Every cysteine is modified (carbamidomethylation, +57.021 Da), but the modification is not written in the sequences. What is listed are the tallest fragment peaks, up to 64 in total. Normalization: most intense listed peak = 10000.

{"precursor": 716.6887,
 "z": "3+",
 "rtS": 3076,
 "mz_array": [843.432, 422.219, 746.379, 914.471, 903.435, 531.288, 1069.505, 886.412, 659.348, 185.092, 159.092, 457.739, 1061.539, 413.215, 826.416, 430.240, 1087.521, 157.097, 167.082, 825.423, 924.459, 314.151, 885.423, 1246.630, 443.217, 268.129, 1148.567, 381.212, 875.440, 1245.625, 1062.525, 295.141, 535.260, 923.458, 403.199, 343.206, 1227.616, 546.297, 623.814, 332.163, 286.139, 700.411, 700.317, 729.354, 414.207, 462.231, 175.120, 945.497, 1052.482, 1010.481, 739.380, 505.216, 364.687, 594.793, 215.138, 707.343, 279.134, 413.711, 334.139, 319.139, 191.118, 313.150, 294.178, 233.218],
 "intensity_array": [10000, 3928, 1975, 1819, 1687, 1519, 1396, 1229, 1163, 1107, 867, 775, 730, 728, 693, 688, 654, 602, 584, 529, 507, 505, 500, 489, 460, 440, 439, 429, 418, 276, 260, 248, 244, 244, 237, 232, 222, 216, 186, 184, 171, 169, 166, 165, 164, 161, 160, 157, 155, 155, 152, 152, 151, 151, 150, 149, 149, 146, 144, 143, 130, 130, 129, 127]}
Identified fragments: 175.120: y(1) +R | 343.206: y(3) +PA | 430.240: y(4) +S | 531.288: y(5) +T | 659.348: y(6) +Q | 746.379: y(7) +S | 843.432: y(8) +P | 422.219: y(8)(2+) | 914.471: y(9) +A | 457.739: y(9)(2+) | 1061.539: y(10) +F | 1148.567: y(11) +S | 1245.625: y(12) +P | 185.092: b(2) +SP | 286.139: b(3) +T | 546.297: b(5) +IF | 903.435: b(8) +GNW | 1087.521: b(10) +PS | 413.215: y(4)-NH3 | 729.354: y(7)-NH3 | 364.687: y(7)-H2O(2+) | 825.423: y(8)-H2O | 413.711: y(8)-NH3(2+) | 1227.616: y(12)-H2O | 707.343: y(13)-H2O(2+) | 923.458: y(17)-NH3(2+) | 167.082: b(2)-H2O | 268.129: b(3)-H2O | 381.212: b(4)-H2O | 885.423: b(8)-H2O | 886.412: b(8)-NH3 | 1069.505: b(10)-H2O | 157.097: a(2) | 875.440: a(8) | 215.138: int(TI) | 295.141: int(PSQ-H2O) | 313.150: int(PSQ) | 314.151: int(PSF-H2O) | 319.139: int(FGN) | 332.163: int(PSF) | 403.199: int(PSFA) | 505.216: int(FGNW) | 159.092: W immonium
Candidate: SPTIFGNWPSFAPSQTSPAR
Confidence: high, 99%
Alternatives: none in contention
Modified residues: none
Mass error: +0.3 ppm
Precursor neutral mass: 2147.044 Da

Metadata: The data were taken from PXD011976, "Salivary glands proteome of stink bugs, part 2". The origin of the sample is Nezara viridula. Experimental condition: material: salivary glands; sex and stage: mature female; extract: soluble protein extract, trypsin digest. Protease used: trypsin. The instrument in this experiment was Q Exactive Plus.